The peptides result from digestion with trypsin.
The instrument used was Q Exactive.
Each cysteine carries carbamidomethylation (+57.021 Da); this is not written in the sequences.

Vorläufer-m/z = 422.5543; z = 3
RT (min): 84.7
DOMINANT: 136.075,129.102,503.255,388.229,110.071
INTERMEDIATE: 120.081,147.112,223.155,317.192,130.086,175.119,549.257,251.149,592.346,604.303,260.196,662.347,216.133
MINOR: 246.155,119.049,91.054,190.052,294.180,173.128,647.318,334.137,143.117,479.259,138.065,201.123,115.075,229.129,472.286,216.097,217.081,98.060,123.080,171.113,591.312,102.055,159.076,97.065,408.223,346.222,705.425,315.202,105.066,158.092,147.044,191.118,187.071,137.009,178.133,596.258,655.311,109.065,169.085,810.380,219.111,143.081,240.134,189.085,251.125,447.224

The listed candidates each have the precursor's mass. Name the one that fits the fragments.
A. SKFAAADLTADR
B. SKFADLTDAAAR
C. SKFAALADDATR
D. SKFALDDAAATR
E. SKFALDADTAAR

SKFADLTDAAAR (B). Count the b and y ions that match: 2 for A, 8 for B, 2 for C, 4 for D and 6 for E.

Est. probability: 99%
Explained peaks: 175.119 [y1] | 246.155 [y2] | 317.192 [y3] | 388.229 [y4] | 503.255 [y5] | 604.303 [y6] | 216.133 [b2] | 662.347 [b6] | 158.092 [y1-NH3] | 229.129 [y2-NH3] | 334.137 [internal FAD] | 447.224 [internal FADL] | 120.081 [Imm-F]